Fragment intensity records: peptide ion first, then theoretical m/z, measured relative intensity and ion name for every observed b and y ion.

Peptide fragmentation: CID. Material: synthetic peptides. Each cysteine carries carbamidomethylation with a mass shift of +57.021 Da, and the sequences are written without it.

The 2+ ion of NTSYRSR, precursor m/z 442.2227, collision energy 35
385.201 ... 999 = y6++; 216.098 ... 636 = b2; 334.677 ... 636 = y5++; 668.347 ... 636 = y5; 175.119 ... 454 = y1
262.151 ... 454 = y2; 418.252 ... 454 = y3; 622.294 ... 363 = b5; 709.326 ... 363 = b6; 291.161 ... 182 = y4++
581.315 ... 182 = y4

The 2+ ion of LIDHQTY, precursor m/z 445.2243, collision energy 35
663.273 ... 999 = y5; 708.367 ... 929 = b6; 182.081 ... 490 = y1; 227.175 ... 310 = b2; 607.320 ... 130 = b5
354.687 ... 110 = b6++; 776.357 ... 100 = y6; 283.129 ... 90 = y2; 388.682 ... 80 = y6++; 332.140 ... 60 = y5++
411.187 ... 30 = y3; 479.261 ... 30 = b4; 548.246 ... 30 = y4; 342.202 ... 20 = b3

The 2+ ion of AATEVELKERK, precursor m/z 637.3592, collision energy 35
566.322 ... 999 = y9++; 564.306 ... 818 = b10++; 802.478 ... 791 = y6; 673.436 ... 558 = y5; 901.547 ... 532 = y7
601.283 ... 441 = b6; 560.352 ... 376 = y4; 432.257 ... 337 = y3; 971.504 ... 311 = b9; 303.214 ... 272 = y2
451.277 ... 246 = y7++; 601.841 ... 195 = y10++; 515.798 ... 169 = y8++; 1127.605 ... 156 = b10; 714.367 ... 130 = b7
1030.589 ... 130 = y8; 373.172 ... 104 = b4; 472.240 ... 78 = b5; 244.129 ... 52 = b3; 842.462 ... 52 = b8
1131.637 ... 52 = y9; 337.221 ... 39 = y5++; 401.743 ... 26 = y6++; 486.256 ... 26 = b9++

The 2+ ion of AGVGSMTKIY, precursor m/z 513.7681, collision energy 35
845.455 ... 999 = b9; 182.081 ... 420 = y1; 732.371 ... 360 = b8; 799.402 ... 230 = y7; 423.260 ... 190 = y3
295.165 ... 160 = y2; 655.348 ... 100 = y5; 742.380 ... 100 = y6; 524.308 ... 90 = y4; 449.739 ... 80 = y8++
366.689 ... 70 = b8++; 503.228 ... 50 = b6; 604.276 ... 50 = b7; 228.134 ... 40 = b3; 285.156 ... 40 = b4
372.188 ... 40 = b5; 400.205 ... 40 = y7++; 478.250 ... 30 = y9++; 898.470 ... 10 = y8

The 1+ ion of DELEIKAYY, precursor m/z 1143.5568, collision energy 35
962.483 ... 999 = b8; 799.420 ... 779 = b7; 487.203 ... 300 = b4; 600.288 ... 290 = b5; 544.277 ... 190 = y4
657.361 ... 130 = y5; 1028.530 ... 90 = y8; 728.383 ... 80 = b6; 899.487 ... 80 = y7; 358.161 ... 60 = b3
786.403 ... 20 = y6; 345.145 ... 10 = y2

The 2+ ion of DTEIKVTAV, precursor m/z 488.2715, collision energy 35
858.457 ... 999 = b8; 759.461 ... 949 = y7; 517.334 ... 759 = y5; 630.419 ... 759 = y6; 787.420 ... 460 = b7
459.209 ... 410 = b4; 189.123 ... 350 = y2; 429.732 ... 350 = b8++; 217.082 ... 320 = b2; 346.124 ... 290 = b3
686.372 ... 190 = b6; 389.239 ... 170 = y4; 430.758 ... 170 = y8++; 380.234 ... 110 = y7++; 290.171 ... 90 = y3
587.304 ... 70 = b5; 860.509 ... 30 = y8; 343.690 ... 20 = b6++; 394.213 ... 20 = b7++

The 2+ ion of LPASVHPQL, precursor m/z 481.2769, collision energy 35
424.735 ... 999 = y8++; 415.730 ... 260 = b8++; 357.213 ... 230 = y3; 751.410 ... 200 = y7; 605.341 ... 180 = b6
680.373 ... 60 = y6; 848.462 ... 60 = y8; 211.144 ... 50 = b2; 282.181 ... 20 = b3; 340.690 ... 20 = y6++
494.272 ... 20 = y4; 593.341 ... 20 = y5

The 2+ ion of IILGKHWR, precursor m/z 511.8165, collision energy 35
398.732 ... 999 = y6++; 796.458 ... 620 = y6; 498.257 ... 465 = y3; 683.374 ... 362 = y5; 455.275 ... 258 = y7++
227.175 ... 224 = b2; 361.198 ... 155 = y2; 331.721 ... 121 = b6++; 175.119 ... 86 = y1; 626.352 ... 86 = y4
848.514 ... 69 = b7; 340.259 ... 52 = b3; 342.190 ... 52 = y5++; 525.376 ... 52 = b5; 397.281 ... 34 = b4
424.761 ... 34 = b7++; 313.680 ... 17 = y4++

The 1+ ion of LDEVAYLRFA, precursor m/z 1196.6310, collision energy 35
968.520 ... 999 = y8; 839.477 ... 180 = y7; 960.515 ... 110 = b8; 1107.583 ... 40 = b9; 691.330 ... 20 = b6
740.409 ... 10 = y6; 804.414 ... 10 = b7